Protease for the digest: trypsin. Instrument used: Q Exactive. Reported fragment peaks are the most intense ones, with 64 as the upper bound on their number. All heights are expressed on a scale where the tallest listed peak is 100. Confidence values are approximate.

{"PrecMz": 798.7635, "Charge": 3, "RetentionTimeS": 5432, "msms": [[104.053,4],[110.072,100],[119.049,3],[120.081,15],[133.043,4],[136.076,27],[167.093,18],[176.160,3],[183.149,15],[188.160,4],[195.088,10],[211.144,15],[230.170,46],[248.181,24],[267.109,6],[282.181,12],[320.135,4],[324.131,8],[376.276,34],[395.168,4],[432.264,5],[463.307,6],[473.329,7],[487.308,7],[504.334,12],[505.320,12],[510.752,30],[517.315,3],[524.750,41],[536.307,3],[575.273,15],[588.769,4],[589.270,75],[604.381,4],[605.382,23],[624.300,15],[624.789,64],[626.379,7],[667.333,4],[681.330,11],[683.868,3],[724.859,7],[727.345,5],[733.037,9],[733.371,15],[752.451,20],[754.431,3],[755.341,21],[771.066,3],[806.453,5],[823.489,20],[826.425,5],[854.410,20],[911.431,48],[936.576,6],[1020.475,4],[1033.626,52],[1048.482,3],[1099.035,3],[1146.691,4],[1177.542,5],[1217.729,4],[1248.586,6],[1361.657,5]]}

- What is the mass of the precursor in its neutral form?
  Multiplying (m/z − 1.00728) by 3 gives a neutral mass of 2393.269 Da.

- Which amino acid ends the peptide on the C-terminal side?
  The residue is lysine (K).

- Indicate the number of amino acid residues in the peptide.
  Residue count: 17.

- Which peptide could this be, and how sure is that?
  [TMT6plex]-FSC[Carbamidomethyl]MVGHEALPLAFTQK[TMT6plex]
Probability: 99%

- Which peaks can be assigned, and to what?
  104.05: imm M, 110.07: imm H, 120.08: imm F, 133.04: imm C(cam), 167.09: int. GH-28, 183.15: int. LP-28, 195.09: int. GH, 211.14: int. LP, 230.17: tag ion, 267.11: int. HE, 282.18: int. ALP, 324.13: int. GHE, 376.28: y1, 395.17: int. GHEA, 487.31: y2-17, 504.33: y2, 517.32: y7^2, 524.75: b7^2, 589.27: b8^2, 605.38: y3, 624.30: b3, 624.79: b9^2, 681.33: b10^2, 727.35: a4, 752.45: y4, 755.34: b4, 823.49: y5, 854.41: b5, 911.43: b6, 936.58: y6, 1033.63: y7, 1048.48: b7, 1177.54: b8, 1361.66: b10

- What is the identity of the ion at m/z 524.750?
  Peak m/z 524.750 -> b7^2: the first 7 residues (FSCMVGH), charge 2+.

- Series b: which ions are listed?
  b3, b4, b5, b6, b7, b8, b9 and b10.

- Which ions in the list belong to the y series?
  y1, y2, y3, y4, y5, y6 and y7.

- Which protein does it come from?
  IgA constant region (A0A291NGR8), residues 343 to 359; it is shared, with other genes numbering 21.